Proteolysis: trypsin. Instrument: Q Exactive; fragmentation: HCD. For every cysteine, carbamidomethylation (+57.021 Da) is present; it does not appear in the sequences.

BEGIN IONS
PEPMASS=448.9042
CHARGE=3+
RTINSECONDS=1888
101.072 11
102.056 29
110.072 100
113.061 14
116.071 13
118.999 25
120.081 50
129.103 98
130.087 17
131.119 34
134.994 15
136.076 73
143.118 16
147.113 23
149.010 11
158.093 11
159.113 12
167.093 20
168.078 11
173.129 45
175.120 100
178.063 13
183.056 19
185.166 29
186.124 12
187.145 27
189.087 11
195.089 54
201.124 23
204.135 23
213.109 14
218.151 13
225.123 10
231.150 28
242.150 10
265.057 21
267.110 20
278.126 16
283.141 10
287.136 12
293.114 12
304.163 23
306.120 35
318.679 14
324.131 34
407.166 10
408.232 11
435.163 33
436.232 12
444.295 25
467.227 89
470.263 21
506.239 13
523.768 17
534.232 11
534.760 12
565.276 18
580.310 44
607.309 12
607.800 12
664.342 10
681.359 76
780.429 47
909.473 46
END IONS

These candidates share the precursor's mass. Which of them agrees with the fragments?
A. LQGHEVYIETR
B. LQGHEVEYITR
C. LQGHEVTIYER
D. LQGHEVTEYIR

LQGHEVTIYER (C). Per candidate, the matched b and y ions number 10 for A, 10 for B, 13 for C and 11 for D.

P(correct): 99%
Labelled peaks: y1+ = 175.120; y2+ = 304.163; y3+ = 467.227; y4+ = 580.310; y5+ = 681.359; y6+ = 780.429; y7+ = 909.473; y8++ = 523.768; b2+ = 242.150; b4+ = 436.232; b5+ = 565.276; b5++ = 283.141; b6+ = 664.342; y1-NH3+ = 158.093; y2-NH3+ = 287.136; y10-H2O++ = 607.309; y10-NH3++ = 607.800; b2-NH3+ = 225.123; internal-GH-CO = 167.093; internal-VT-CO = 173.129; internal-GH = 195.089; internal-VT = 201.124; internal-HE = 267.110; internal-YE = 293.114; internal-GHE-H2O = 306.120; internal-GHE = 324.131; Imm-Q = 101.072; Imm-E = 102.056; Imm-H = 110.072; Imm-Y = 136.076